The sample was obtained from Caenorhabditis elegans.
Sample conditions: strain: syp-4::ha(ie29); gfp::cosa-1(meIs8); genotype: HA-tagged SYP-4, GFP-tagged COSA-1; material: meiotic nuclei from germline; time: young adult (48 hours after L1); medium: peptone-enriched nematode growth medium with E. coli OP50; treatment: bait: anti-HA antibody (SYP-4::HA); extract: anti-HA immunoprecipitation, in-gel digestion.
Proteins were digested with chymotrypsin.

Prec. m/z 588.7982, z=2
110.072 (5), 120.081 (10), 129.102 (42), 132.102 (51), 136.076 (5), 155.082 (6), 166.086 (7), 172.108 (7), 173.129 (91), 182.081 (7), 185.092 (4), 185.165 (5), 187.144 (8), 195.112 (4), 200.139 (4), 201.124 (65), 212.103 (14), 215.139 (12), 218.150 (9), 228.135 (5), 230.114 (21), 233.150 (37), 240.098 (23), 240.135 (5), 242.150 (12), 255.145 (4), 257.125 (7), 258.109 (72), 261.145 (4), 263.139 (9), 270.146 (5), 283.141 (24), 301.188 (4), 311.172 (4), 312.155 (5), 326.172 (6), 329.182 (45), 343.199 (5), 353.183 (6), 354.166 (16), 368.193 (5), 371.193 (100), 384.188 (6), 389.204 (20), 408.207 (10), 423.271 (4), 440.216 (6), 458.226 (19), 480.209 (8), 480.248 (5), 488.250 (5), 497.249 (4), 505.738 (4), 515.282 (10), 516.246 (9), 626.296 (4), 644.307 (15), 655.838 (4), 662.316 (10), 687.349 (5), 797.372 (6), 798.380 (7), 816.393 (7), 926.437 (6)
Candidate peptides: {"QEKFEPGQTL": "secure, 99%"}
Molecular formula: C52H81N13O18; Monoisotopic mass: 1175.5823 Da; Matched intensity: 35%; Cleavages seen: 5 of 9; Source protein: 32 kDa beta-galactoside-binding lectin (lec-1, P36573); Precursor neutral mass: 1175.582 Da
Fragment matches:
258.109 → b2
132.102 → y1
233.150 → y2
283.141 → internal PGQ
240.098 → b2-H2O
230.114 → a2
644.307 → b5-H2O
215.139 → y2-H2O
515.282 → y5
662.316 → b5
120.081 → imm F
516.246 → b4-NH3
798.380 → b7-H2O
816.393 → b7
926.437 → b8-H2O
384.188 → internal PGQT
368.193 → b3-H2O
343.199 → y3-H2O